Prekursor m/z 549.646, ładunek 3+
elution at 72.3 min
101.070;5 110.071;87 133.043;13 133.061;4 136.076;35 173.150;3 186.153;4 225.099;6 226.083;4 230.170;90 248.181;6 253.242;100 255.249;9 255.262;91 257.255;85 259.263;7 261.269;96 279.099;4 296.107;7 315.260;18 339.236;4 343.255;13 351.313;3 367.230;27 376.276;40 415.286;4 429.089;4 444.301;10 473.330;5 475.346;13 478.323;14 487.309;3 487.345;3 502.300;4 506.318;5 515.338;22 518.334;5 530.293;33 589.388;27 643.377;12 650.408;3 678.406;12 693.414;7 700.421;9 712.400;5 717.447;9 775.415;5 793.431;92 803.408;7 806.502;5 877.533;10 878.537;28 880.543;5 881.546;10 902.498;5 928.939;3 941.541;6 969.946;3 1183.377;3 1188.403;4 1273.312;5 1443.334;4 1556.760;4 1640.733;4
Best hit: [TMT6plex]-LTAYDHQNVK[TMT6plex]
Match confidence: 99%
Explained intensity: 42%
Bonds covered: 9 of 9
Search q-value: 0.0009
Species: Mytilus galloprovincialis
Observed mass: 1645.916 Da
Peak identities: 793.431 = b5 | 230.170 = whole tag | 110.071 = H immonium | 376.276 = y1 | 136.076 = Y immonium | 589.388 = y3 | 515.338 = b3 | 315.260 = a1 | 343.255 = b1 | 475.346 = y2 | 678.406 = b4 | 444.301 = b2 | 700.421 = y4-NH3 | 717.447 = y4 | 775.415 = b5-H2O | 101.070 = Q immonium | 650.408 = a4 | 487.345 = a3

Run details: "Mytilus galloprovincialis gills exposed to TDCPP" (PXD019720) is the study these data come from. The sample was sourced from Mytilus galloprovincialis. Recorded for this sample: run type: fraction series; material: gills; mixed conditions: control, solvent control (acetone) and TDCPP 10 µg/L at 7 and 28 days; extract: high pH reversed-phase peptide fraction; fraction: fraction 7. The digestion used trypsin. MS used: LTQ Orbitrap Elite.